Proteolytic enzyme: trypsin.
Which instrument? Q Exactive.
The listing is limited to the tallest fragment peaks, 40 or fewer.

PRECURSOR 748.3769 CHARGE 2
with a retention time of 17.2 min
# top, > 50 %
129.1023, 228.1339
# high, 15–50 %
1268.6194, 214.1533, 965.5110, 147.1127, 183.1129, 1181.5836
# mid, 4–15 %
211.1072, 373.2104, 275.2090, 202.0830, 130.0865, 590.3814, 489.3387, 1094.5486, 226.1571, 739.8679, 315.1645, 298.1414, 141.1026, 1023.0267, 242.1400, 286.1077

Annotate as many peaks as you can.
y1 +K (147.11), y2 +K (275.21), y4 +TL (489.34), y5 +T (590.38), y8 +NTC[+57.0215] (965.51), y9 +E (1094.55), y10 +S (1181.58), y11 +S (1268.62), b2 +LN (228.13), b3 +S (315.16), y1-H2O (129.10), y1-NH3 (130.09), b2-NH3 (211.11), b3-NH3 (298.14), prec-NH3^2 (739.87), int(NS) (202.08)

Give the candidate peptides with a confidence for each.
{"LNSSENTC[+57.0215]TTLKK": 0.99}

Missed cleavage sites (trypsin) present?
missed=1; after K12.

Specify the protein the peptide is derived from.
Uncharacterized protein (DPMN_088340, A0A9D4QX75), residues 379 to 391.

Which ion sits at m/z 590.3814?
The annotation at m/z 590.3814 is y5, which stands for the last 5 residues (TTLKK), charge 1+.

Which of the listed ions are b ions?
b2 and b3.